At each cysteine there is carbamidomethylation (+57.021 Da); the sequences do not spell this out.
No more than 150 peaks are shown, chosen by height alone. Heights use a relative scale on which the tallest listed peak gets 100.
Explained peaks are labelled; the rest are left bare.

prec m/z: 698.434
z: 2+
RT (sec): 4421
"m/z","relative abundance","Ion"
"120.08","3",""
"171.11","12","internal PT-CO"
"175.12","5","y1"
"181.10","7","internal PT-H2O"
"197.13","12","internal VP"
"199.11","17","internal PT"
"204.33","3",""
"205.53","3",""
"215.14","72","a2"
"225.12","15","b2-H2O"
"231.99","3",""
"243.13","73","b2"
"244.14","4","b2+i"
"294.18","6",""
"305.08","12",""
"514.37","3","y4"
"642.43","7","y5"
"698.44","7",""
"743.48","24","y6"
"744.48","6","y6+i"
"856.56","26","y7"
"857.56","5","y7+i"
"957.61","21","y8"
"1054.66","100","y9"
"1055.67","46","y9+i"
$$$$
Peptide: ELVPTLTQLIIR
Estimated probability: 0.99
PTMs: none
Molecular formula: C64H114N16O18
Calculated monoisotopic mass: 1394.8497 Da
Intensity explained: 92%
Bonds covered: 8 of 11
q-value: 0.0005
Order taken from the database: E1-L2

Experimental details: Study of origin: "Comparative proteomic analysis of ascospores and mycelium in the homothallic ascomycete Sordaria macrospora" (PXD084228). The specimen is from Sordaria macrospora. Conditions of this sample: genotype: wild type; medium: SWG medium. Protease for the digest: trypsin. Acquisition: HCD on Q Exactive HF.